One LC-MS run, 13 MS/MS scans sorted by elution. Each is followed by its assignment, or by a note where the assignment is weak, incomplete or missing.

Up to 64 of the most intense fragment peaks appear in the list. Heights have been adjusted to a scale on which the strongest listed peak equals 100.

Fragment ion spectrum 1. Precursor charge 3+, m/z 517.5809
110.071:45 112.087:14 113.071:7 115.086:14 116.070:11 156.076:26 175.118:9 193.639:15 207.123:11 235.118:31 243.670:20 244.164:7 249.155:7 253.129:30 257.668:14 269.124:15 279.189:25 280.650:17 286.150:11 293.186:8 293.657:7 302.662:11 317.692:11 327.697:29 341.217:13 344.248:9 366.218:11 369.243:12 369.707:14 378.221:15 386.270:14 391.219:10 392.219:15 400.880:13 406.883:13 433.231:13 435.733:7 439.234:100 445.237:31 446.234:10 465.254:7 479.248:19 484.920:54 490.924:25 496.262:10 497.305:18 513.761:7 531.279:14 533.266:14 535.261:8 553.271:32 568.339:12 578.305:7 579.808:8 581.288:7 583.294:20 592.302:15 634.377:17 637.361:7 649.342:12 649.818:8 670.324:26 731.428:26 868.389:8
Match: (tmt)-RQAS(ph)ESSSRPH
How sure: 0.99
Formula: C56[13C]4H101N21[15N]O24P
Monoisotopic mass: 1549.7201 Da
Error: +0.5 ppm
Share of listed intensity explained: 41%
Protein's organism: Homo sapiens
Assigned peaks:
m/z 156.076: y1
m/z 253.129: y2
m/z 496.262: y4
m/z 583.294: y5
m/z 670.324: y6
m/z 386.270: b1
m/z 193.639: b1²⁺
m/z 257.668: b2²⁺
m/z 293.186: b3²⁺
m/z 235.118: y2-H2O
m/z 391.219: y3-H2O
m/z 868.389: y8-H3PO4
m/z 497.305: b2-NH3
m/z 249.155: b2-NH3²⁺
m/z 568.339: b3-NH3
m/z 327.697: b4-H3PO4²⁺
m/z 392.219: b5-H3PO4²⁺
m/z 435.733: b6-H3PO4²⁺
m/z 479.248: b7-H3PO4²⁺
m/z 649.342: b10-H3PO4²⁺
m/z 484.920: parent-H3PO4³⁺
m/z 110.071: immonium H
m/z 112.087: immonium R-NH3

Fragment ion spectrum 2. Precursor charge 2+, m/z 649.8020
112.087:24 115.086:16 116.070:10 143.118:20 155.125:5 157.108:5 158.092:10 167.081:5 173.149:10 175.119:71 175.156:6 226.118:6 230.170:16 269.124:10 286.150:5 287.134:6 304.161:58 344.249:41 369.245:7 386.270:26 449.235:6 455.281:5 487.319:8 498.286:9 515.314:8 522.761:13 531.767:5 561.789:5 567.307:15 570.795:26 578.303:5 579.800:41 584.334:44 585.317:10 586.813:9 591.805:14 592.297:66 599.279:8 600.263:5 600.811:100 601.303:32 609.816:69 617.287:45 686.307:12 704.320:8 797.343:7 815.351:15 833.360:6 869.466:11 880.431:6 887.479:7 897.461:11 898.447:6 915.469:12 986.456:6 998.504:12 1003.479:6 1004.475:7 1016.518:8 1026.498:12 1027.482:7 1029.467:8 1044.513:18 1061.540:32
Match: (tmt)-RES(ph)PSEER
How sure: 0.99
Formula: C46[13C]4H85N15[15N]O22P
Monoisotopic mass: 1297.5866 Da
Error: +2.2 ppm
Share of listed intensity explained: 45%
Protein's organism: Homo sapiens
Assigned peaks:
m/z 175.119: y1
m/z 304.161: y2
m/z 617.287: y5
m/z 386.270: b1
m/z 515.314: b2
m/z 157.108: y1-H2O
m/z 158.092: y1-NH3
m/z 286.150: y2-H2O
m/z 287.134: y2-NH3
m/z 599.279: y5-H2O
m/z 600.263: y5-NH3
m/z 686.307: y6-H3PO4
m/z 815.351: y7-H3PO4
m/z 498.286: b2-NH3
m/z 584.334: b3-H3PO4
m/z 897.461: b6-H3PO4
m/z 449.235: b6-H3PO4²⁺
m/z 1026.498: b7-H3PO4
m/z 487.319: a2
m/z 600.811: parent-H3PO4²⁺
m/z 112.087: immonium R-NH3
m/z 230.170: tag ion

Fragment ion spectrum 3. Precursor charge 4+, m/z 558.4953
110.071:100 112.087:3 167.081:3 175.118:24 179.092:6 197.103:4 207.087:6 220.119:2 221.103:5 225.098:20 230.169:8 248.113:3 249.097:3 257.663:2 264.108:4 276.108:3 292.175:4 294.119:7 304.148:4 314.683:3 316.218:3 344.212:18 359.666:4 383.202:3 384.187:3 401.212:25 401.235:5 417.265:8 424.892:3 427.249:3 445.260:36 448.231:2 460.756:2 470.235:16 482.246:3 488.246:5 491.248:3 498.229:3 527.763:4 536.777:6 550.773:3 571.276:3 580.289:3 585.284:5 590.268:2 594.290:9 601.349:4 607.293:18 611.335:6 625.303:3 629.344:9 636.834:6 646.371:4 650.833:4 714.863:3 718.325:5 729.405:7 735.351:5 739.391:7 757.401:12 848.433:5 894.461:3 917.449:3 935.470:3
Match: (tmt)-NTPSQHS(ph)HSIQHS(ph)PER
How sure: 0.98
Formula: C83[13C]4H138N29[15N]O35P2
Monoisotopic mass: 2229.9521 Da
Error: +0.0 ppm
Share of listed intensity explained: 76%
Protein's organism: Homo sapiens
Assigned peaks:
m/z 175.118: y1
m/z 401.212: y3
m/z 344.212: b1
m/z 445.260: b2
m/z 629.344: b4
m/z 757.401: b5
m/z 894.461: b6
m/z 383.202: y3-H2O
m/z 384.187: y3-NH3
m/z 470.235: y4-H3PO4
m/z 607.293: y5-H3PO4
m/z 304.148: y5-H3PO4²⁺
m/z 735.351: y6-H3PO4
m/z 848.433: y7-H3PO4
m/z 935.470: y8-H3PO4
m/z 427.249: b2-H2O
m/z 611.335: b4-H2O
m/z 739.391: b5-H2O
m/z 482.246: b7-H3PO4²⁺
m/z 550.773: b8-H3PO4²⁺
m/z 594.290: b9-H3PO4²⁺
m/z 650.833: b10-H3PO4²⁺
m/z 714.863: b11-H3PO4²⁺
m/z 316.218: a1
m/z 417.265: a2
m/z 601.349: a4
m/z 729.405: a5
m/z 197.103: internal HS-CO
m/z 207.087: internal HS-H2O
m/z 225.098: internal HS
m/z 110.071: immonium H
m/z 112.087: immonium R-NH3
m/z 230.169: tag ion

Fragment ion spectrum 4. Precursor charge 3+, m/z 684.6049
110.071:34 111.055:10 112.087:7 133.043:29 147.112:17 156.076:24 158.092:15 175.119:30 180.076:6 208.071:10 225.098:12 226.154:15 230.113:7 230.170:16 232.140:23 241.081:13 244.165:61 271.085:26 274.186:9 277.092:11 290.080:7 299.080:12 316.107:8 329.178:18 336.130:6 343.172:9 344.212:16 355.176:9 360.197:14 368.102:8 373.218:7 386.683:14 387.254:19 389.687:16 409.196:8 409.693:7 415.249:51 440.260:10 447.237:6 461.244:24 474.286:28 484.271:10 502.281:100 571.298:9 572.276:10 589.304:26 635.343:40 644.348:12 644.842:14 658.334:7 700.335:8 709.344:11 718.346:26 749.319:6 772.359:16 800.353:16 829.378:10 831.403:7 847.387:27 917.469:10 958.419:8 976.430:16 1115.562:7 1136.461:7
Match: (tmt)-GGASS(ph)SC(cam)C(cam)EEEQTQGR
How sure: 0.55
Close rivals: (tmt)-GGASSS(ph)C(cam)C(cam)EEEQTQGR (prob. 0.40)
Protein's organism: Homo sapiens
Assigned peaks, assuming the first:
m/z 175.119: y1
m/z 232.140: y2
m/z 360.197: y3
m/z 461.244: y4
m/z 589.304: y5
m/z 718.346: y6
m/z 847.387: y7
m/z 976.430: y8
m/z 1136.461: y9
m/z 344.212: b2
m/z 415.249: b3
m/z 502.281: b4
m/z 158.092: y1-NH3
m/z 343.172: y3-NH3
m/z 572.276: y5-NH3
m/z 700.335: y6-H2O
m/z 829.378: y7-H2O
m/z 958.419: y8-H2O
m/z 484.271: b4-H2O
m/z 571.298: b5-H3PO4
m/z 658.334: b6-H3PO4
m/z 387.254: a3
m/z 474.286: a4
m/z 230.113: internal QT
m/z 290.080: internal C(cam)E
m/z 112.087: immonium R-NH3
m/z 133.043: immonium C(cam)
m/z 230.170: tag ion

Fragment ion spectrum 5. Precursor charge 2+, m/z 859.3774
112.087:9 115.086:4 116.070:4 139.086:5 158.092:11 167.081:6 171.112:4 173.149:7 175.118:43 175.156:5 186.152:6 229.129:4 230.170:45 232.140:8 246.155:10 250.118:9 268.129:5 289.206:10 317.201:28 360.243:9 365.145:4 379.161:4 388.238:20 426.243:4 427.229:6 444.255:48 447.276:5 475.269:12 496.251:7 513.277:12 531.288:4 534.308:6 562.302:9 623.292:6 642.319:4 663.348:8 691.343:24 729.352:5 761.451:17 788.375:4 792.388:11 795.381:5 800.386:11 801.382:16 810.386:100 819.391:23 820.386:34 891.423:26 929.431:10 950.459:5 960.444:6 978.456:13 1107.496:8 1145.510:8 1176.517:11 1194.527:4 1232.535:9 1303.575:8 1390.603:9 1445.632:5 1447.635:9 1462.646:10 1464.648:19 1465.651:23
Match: (tmt)-SASSEEASES(ph)PTAR
How sure: 0.99
Formula: C62[13C]4H110N18[15N]O32P
Monoisotopic mass: 1716.7406 Da
Error: -0.2 ppm
Share of listed intensity explained: 72%
Protein's organism: Homo sapiens
Assigned peaks:
m/z 175.118: y1
m/z 246.155: y2
m/z 444.255: y4
m/z 317.201: b1
m/z 388.238: b2
m/z 475.269: b3
m/z 562.302: b4
m/z 691.343: b5
m/z 820.386: b6
m/z 891.423: b7
m/z 978.456: b8
m/z 1107.496: b9
m/z 158.092: y1-NH3
m/z 229.129: y2-NH3
m/z 426.243: y4-H2O
m/z 427.229: y4-NH3
m/z 513.277: y5-H3PO4
m/z 642.319: y6-H3PO4
m/z 729.352: y7-H3PO4
m/z 800.386: y8-H3PO4
m/z 929.431: y9-H3PO4
m/z 1145.510: y11-H3PO4
m/z 1232.535: y12-H3PO4
m/z 1303.575: y13-H3PO4
m/z 960.444: b8-H2O
m/z 1176.517: b10-H3PO4
m/z 289.206: a1
m/z 360.243: a2
m/z 447.276: a3
m/z 534.308: a4
m/z 663.348: a5
m/z 792.388: a6
m/z 950.459: a8
m/z 810.386: parent-H3PO4²⁺
m/z 112.087: immonium R-NH3
m/z 230.170: tag ion

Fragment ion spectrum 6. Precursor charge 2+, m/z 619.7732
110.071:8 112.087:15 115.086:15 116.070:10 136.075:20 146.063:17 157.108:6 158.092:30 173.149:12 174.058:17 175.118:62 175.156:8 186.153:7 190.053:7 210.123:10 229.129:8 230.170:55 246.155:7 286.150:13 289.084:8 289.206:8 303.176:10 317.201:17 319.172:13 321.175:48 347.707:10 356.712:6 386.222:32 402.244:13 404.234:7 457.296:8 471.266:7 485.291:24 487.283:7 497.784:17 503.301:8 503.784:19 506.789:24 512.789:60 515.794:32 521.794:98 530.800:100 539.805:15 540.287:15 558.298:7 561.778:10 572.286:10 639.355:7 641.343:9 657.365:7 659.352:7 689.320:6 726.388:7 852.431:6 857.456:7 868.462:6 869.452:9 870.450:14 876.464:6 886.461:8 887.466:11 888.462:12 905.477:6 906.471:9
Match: (tmt)-SS(ph)VSS(ph)VGAR
How sure: 0.80
Close rivals: (tmt)-SS(ph)VS(ph)SVGAR (prob. 0.05); (tmt)-SSVS(ph)S(ph)VGAR (prob. 0.05)
Assigned peaks, assuming the first:
m/z 175.118: y1
m/z 246.155: y2
m/z 303.176: y3
m/z 402.244: y4
m/z 317.201: b1
m/z 157.108: y1-H2O
m/z 158.092: y1-NH3
m/z 229.129: y2-NH3
m/z 286.150: y3-NH3
m/z 471.266: y5-H3PO4
m/z 558.298: y6-H3PO4
m/z 657.365: y7-H3PO4
m/z 386.222: b2-H3PO4
m/z 485.291: b3-H3PO4
m/z 289.206: a1
m/z 112.087: immonium R-NH3
m/z 230.170: tag ion

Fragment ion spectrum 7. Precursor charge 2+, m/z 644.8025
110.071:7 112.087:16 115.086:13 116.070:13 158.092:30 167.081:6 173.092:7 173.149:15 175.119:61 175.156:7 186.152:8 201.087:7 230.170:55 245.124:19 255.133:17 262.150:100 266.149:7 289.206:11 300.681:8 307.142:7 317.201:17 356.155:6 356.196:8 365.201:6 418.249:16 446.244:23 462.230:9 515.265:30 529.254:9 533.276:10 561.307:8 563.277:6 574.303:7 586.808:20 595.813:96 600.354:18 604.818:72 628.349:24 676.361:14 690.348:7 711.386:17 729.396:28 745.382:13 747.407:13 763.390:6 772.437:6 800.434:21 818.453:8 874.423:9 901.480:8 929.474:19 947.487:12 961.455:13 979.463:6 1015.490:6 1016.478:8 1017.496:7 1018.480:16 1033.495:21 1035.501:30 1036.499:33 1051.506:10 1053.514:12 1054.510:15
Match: (tmt)-SES(ph)LTAESR
How sure: 0.95
Formula: C46[13C]4H87N13[15N]O23P
Monoisotopic mass: 1287.5911 Da
Error: -0.5 ppm
Share of listed intensity explained: 55%
Protein's organism: Homo sapiens
Assigned peaks:
m/z 175.119: y1
m/z 262.150: y2
m/z 462.230: y4
m/z 563.277: y5
m/z 676.361: y6
m/z 317.201: b1
m/z 446.244: b2
m/z 158.092: y1-NH3
m/z 245.124: y2-NH3
m/z 745.382: y7-H3PO4
m/z 874.423: y8-H3PO4
m/z 515.265: b3-H3PO4
m/z 628.349: b4-H3PO4
m/z 729.396: b5-H3PO4
m/z 800.434: b6-H3PO4
m/z 929.474: b7-H3PO4
m/z 289.206: a1
m/z 418.249: a2
m/z 595.813: parent-H3PO4²⁺
m/z 173.092: internal TA
m/z 201.087: internal AE
m/z 112.087: immonium R-NH3
m/z 230.170: tag ion

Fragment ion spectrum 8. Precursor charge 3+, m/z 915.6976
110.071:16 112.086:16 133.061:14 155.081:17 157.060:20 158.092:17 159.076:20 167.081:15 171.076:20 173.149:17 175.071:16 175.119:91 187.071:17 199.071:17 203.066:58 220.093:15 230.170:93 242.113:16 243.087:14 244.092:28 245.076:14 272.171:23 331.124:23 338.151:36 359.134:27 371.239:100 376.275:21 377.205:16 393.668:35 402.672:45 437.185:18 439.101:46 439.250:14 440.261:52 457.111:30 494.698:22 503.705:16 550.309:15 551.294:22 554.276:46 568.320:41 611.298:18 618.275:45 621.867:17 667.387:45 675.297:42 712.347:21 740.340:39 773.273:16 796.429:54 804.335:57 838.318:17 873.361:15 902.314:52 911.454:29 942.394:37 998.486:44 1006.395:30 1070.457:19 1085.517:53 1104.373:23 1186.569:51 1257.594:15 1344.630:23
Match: (tmt)-M(ox)GS(ph)DGESDQASATSSDEVQS(ph)PVR
How sure: 0.99
Formula: C98[13C]4H168N29[15N]O52P2S
Monoisotopic mass: 2744.0724 Da
Error: -0.5 ppm
Share of listed intensity explained: 62%
Protein's organism: Homo sapiens
Assigned peaks:
m/z 175.119: y1
m/z 371.239: y3
m/z 377.205: b1
m/z 773.273: b5
m/z 902.314: b6
m/z 1104.373: b8
m/z 158.092: y1-NH3
m/z 440.261: y4-H3PO4
m/z 568.320: y5-H3PO4
m/z 667.387: y6-H3PO4
m/z 796.429: y7-H3PO4
m/z 911.454: y8-H3PO4
m/z 998.486: y9-H3PO4
m/z 1085.517: y10-H3PO4
m/z 1186.569: y11-H3PO4
m/z 1257.594: y12-H3PO4
m/z 1344.630: y13-H3PO4
m/z 618.275: b4-H3PO4
m/z 675.297: b5-H3PO4
m/z 804.335: b6-H3PO4
m/z 838.318: b6-CH4SO
m/z 1006.395: b8-H3PO4
m/z 157.060: internal SS-H2O
m/z 159.076: internal AS
m/z 175.071: internal SS
m/z 187.071: internal GE
m/z 203.066: internal SD
m/z 244.092: internal DQ
m/z 245.076: internal DE
m/z 331.124: internal SDQ
m/z 112.086: immonium R-NH3
m/z 230.170: tag ion

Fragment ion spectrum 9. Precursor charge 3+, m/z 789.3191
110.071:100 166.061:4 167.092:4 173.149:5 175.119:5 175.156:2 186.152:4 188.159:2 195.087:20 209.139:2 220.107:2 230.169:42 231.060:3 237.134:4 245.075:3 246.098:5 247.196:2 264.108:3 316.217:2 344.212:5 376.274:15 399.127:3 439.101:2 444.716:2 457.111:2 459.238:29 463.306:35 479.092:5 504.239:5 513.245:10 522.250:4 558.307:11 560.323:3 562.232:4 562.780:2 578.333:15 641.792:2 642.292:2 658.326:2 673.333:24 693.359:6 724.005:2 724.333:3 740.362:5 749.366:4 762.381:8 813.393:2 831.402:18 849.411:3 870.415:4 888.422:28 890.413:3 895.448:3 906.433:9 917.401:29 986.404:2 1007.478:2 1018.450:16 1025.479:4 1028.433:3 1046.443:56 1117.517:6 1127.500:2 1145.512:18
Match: (tmt)-NDVDDEEVHGS(ph)S(ph)DDSK(tmt)
How sure: 0.99
Formula: C83[13C]8H144N22[15N]2O45P2
Monoisotopic mass: 2364.9402 Da
Error: -2.0 ppm
Share of listed intensity explained: 74%
Protein's organism: Homo sapiens
Assigned peaks:
m/z 376.274: y1
m/z 463.306: y2
m/z 578.333: y3
m/z 693.359: y4
m/z 344.212: b1
m/z 459.238: b2
m/z 558.307: b3
m/z 673.333: b4
m/z 917.401: b6
m/z 1046.443: b7
m/z 1145.512: b8
m/z 641.792: b9²⁺
m/z 560.323: y3-H2O
m/z 762.381: y5-H3PO4
m/z 986.404: y7-H3PO4
m/z 562.232: y8-H3PO4²⁺
m/z 1028.433: b7-H2O
m/z 1127.500: b8-H2O
m/z 316.217: a1
m/z 1018.450: a7
m/z 1117.517: a8
m/z 167.092: internal HG-CO
m/z 195.087: internal HG
m/z 209.139: internal VH-CO
m/z 231.060: internal DD
m/z 237.134: internal VH
m/z 245.075: internal DE
m/z 110.071: immonium H
m/z 230.169: tag ion
m/z 642.292: b9²⁺ iso1

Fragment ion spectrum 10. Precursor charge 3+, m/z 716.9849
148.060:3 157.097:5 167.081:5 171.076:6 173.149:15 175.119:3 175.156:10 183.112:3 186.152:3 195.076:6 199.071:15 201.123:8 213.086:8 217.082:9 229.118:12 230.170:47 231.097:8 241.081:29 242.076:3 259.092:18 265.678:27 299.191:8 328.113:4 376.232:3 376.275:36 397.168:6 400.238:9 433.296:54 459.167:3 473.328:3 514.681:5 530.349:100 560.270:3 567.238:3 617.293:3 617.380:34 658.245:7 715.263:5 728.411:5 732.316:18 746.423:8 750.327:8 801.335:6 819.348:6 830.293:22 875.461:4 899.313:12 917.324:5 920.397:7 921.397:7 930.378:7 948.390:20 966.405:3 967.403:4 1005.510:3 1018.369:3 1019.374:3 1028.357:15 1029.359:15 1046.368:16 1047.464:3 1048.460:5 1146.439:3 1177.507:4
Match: (tmt)-S(ph)TC(cam)GDSEVEEESPGK(tmt)
How sure: 0.90
Close rivals: (tmt)-ST(ph)C(cam)GDSEVEEESPGK(tmt) (prob. 0.05)
Formula: C78[13C]8H140N19[15N]2O38PS
Monoisotopic mass: 2147.9336 Da
Error: -0.3 ppm
Share of listed intensity explained: 79%
Protein's organism: Homo sapiens
Assigned peaks, assuming the first:
m/z 376.275: y1
m/z 433.296: y2
m/z 530.349: y3
m/z 265.678: y3²⁺
m/z 617.380: y4
m/z 746.423: y5
m/z 875.461: y6
m/z 397.168: b1
m/z 658.245: b3
m/z 715.263: b4
m/z 830.293: b5
m/z 917.324: b6
m/z 1046.368: b7
m/z 728.411: y5-H2O
m/z 400.238: b2-H3PO4
m/z 560.270: b3-H3PO4
m/z 617.293: b4-H3PO4
m/z 732.316: b5-H3PO4
m/z 819.348: b6-H3PO4
m/z 899.313: b6-H2O
m/z 948.390: b7-H3PO4
m/z 1028.357: b7-H2O
m/z 1047.464: b8-H3PO4
m/z 1018.369: a7
m/z 199.071: internal SE-H2O
m/z 201.123: internal EV-CO
m/z 217.082: internal SE
m/z 229.118: internal EV
m/z 231.097: internal EE-CO
m/z 241.081: internal EE-H2O
m/z 259.092: internal EE
m/z 230.170: tag ion
m/z 1019.374: a7 iso1
m/z 1029.359: b7-H2O iso1

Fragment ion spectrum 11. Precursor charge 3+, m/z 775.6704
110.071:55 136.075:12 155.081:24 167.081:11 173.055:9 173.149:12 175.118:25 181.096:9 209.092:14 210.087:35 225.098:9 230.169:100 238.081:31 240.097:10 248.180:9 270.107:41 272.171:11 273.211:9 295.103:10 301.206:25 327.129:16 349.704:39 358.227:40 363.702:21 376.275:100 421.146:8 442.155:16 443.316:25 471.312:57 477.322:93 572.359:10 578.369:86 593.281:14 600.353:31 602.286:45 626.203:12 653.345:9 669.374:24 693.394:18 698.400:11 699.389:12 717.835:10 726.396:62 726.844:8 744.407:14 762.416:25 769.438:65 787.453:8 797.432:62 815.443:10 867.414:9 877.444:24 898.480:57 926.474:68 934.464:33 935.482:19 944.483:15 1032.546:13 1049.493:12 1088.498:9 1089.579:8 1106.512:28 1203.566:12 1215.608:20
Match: (tmt)-AGLES(ph)GAEPGDGDS(ph)DTTK(tmt)
How sure: 0.99
Formula: C83[13C]8H149N21[15N]2O43P2
Monoisotopic mass: 2323.9864 Da
Error: +1.3 ppm
Share of listed intensity explained: 63%
Protein's organism: Homo sapiens
Assigned peaks:
m/z 376.275: y1
m/z 477.322: y2
m/z 578.369: y3
m/z 693.394: y4
m/z 301.206: b1
m/z 358.227: b2
m/z 471.312: b3
m/z 600.353: b4
m/z 762.416: y5-H3PO4
m/z 877.444: y6-H3PO4
m/z 934.464: y7-H3PO4
m/z 1049.493: y8-H3PO4
m/z 1106.512: y9-H3PO4
m/z 1203.566: y10-H3PO4
m/z 602.286: y10-H3PO4²⁺
m/z 669.374: b5-H3PO4
m/z 726.396: b6-H3PO4
m/z 797.432: b7-H3PO4
m/z 926.474: b8-H3PO4
m/z 273.211: a1
m/z 443.316: a3
m/z 572.359: a4
m/z 155.081: internal PG
m/z 173.055: internal GD
m/z 270.107: internal PGD
m/z 327.129: internal PGDG
m/z 442.155: internal PGDGD
m/z 230.169: tag ion

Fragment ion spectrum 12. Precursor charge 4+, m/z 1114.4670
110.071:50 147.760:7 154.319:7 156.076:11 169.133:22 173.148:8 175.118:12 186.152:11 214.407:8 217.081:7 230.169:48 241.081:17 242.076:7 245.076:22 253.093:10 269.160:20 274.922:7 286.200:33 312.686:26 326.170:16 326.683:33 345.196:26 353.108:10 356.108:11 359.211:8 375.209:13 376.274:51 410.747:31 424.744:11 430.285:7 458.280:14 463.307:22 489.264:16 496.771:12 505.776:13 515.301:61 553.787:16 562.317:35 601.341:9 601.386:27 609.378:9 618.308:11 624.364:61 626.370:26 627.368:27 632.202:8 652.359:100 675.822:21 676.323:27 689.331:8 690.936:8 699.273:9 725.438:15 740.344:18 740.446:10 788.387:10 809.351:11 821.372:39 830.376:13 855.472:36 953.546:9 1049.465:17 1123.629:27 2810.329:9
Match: (tmt)-DLGHPVEEEDELES(ph)GDQEDEDDES(ph)EDPGK(tmt)DLDHI
How sure: 0.90
Formula: C171[13C]8H272N42[15N]2O84P2
Monoisotopic mass: 4453.8049 Da
Error: +7.6 ppm
Share of listed intensity explained: 54%
Protein's organism: Homo sapiens
Assigned peaks:
m/z 269.160: y2
m/z 1123.629: y8
m/z 562.317: y8²⁺
m/z 345.196: b1
m/z 458.280: b2
m/z 515.301: b3
m/z 652.359: b4
m/z 326.683: b4²⁺
m/z 375.209: b5²⁺
m/z 424.744: b6²⁺
m/z 489.264: b7²⁺
m/z 553.787: b8²⁺
m/z 618.308: b9²⁺
m/z 675.822: b10²⁺
m/z 740.344: b11²⁺
m/z 430.285: a2
m/z 624.364: a4
m/z 326.170: internal PVE
m/z 627.368: internal DPGK(tmt)
m/z 740.446: internal PGK(tmt)DL
m/z 855.472: internal PGK(tmt)DLD
m/z 110.071: immonium H
m/z 230.169: tag ion
m/z 676.323: b10²⁺ iso1

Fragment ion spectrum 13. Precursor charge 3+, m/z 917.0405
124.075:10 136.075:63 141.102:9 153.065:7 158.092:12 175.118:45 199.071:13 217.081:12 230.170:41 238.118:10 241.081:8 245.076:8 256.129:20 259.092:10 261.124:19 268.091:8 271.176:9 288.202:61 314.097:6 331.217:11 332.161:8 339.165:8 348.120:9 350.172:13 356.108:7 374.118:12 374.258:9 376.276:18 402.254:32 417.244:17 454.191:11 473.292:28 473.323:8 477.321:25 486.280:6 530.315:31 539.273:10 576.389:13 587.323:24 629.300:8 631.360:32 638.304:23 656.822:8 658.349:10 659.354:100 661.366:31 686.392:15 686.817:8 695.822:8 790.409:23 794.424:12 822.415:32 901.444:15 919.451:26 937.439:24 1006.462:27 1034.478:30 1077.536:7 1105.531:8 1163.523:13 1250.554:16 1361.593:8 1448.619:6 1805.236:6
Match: (tmt)-TAAGEYDS(ph)VS(ph)ESEDEEMLEIR
How sure: 0.95
Close rivals: (tmt)-TAAGEYDS(ph)VSES(ph)EDEEMLEIR (prob. 0.05)
Formula: C104[13C]4H172N25[15N]O51P2S
Monoisotopic mass: 2748.0965 Da
Error: +1.1 ppm
Share of listed intensity explained: 71%
Protein's organism: Homo sapiens
Assigned peaks, assuming the first:
m/z 175.118: y1
m/z 288.202: y2
m/z 417.244: y3
m/z 661.366: y5
m/z 790.409: y6
m/z 919.451: y7
m/z 1034.478: y8
m/z 1163.523: y9
m/z 1250.554: y10
m/z 331.217: b1
m/z 402.254: b2
m/z 473.292: b3
m/z 530.315: b4
m/z 659.354: b5
m/z 822.415: b6
m/z 937.439: b7
m/z 158.092: y1-NH3
m/z 271.176: y2-NH3
m/z 901.444: y7-H2O
m/z 1361.593: y11-H2O
m/z 1448.619: y12-H3PO4
m/z 1006.462: b8-H3PO4
m/z 1105.531: b9-H3PO4
m/z 374.258: a2
m/z 631.360: a5
m/z 794.424: a6
m/z 199.071: internal ES-H2O
m/z 217.081: internal ES
m/z 241.081: internal EE-H2O
m/z 245.076: internal ED
m/z 259.092: internal EE
m/z 356.108: internal EDE-H2O
m/z 374.118: internal EDE
m/z 136.075: immonium Y
m/z 230.170: tag ion

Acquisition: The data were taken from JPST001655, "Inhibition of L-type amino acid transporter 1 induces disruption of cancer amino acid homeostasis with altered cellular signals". Sample origin: Homo sapiens. The peptides come from proteins digested with trypsin. Acquisition was done on Q Exactive.